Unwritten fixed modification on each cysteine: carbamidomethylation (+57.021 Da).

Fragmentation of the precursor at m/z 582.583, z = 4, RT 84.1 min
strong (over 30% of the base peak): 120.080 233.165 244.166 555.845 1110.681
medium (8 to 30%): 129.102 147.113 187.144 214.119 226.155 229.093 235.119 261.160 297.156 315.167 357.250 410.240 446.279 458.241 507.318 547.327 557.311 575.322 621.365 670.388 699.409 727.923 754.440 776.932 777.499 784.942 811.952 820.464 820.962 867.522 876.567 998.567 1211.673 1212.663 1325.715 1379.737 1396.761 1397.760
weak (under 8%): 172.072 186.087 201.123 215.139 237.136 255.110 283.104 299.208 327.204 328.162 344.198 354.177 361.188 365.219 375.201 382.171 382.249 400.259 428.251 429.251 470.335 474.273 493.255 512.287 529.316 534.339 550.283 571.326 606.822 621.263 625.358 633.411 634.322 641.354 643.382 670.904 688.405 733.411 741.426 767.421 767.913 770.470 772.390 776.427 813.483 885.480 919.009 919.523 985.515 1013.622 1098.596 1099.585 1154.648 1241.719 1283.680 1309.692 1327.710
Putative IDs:
1. FLGGVTIANGGVMPHVHAVLLPK (high)
Molecular formula: C108H175N29O26S
Monoisotopic mass: 2326.2984 Da
Bond coverage: 18 of 22
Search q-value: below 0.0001
Source protein: Histone H2A (TGME49_261580, A0A125YFR3)
Species: Toxoplasma gondii
Neutral mass: 2326.303 Da
Order taken from the database: F1-L2, H17-V19
Peak annotations: immonium F 120.080, y1-H2O 129.102, y1 147.113, internal NG 172.072, internal AN 186.087, internal TI-CO 187.144, internal VT 201.123, internal GGV 214.119, internal TI 215.139, y2-H2O 226.155, internal NGG 229.093, a2 233.165, internal PH 235.119, internal HV 237.136, y2 244.166, b2 261.160, internal GGVT 315.167, internal LGGV 327.204, internal NGGV 328.162, y3 357.250, b4 375.201, a5 446.279, y4 470.335, b5 474.273, y9^2 507.318, y10-NH3^2 547.327, y10^2 555.845, b6-H2O 557.311, b6 575.322, y11^2 621.365, internal PHVHAV 641.354, b7-H2O 670.388, y12^2 670.904, b7 688.405, y13^2 699.409, y14^2 727.923, b8-H2O 741.426, y15-NH3^2 776.427, y15-NH3^2 iso1 776.932, y7 777.499, y15^2 784.942, y16-NH3^2 811.952, y16^2 820.464, y16^2 iso1 820.962, y8 876.567, y18-NH3^2 919.009, y9 1013.622, y10 1110.681, y11 1241.719

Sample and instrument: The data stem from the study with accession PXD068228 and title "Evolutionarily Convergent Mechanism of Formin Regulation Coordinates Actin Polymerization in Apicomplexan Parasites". The sample derives from Toxoplasma gondii ME49. Sample details: strain: ME49; extract: in-gel tryptic digest. The proteins had been digested by trypsin. Instrument: Orbitrap Eclipse.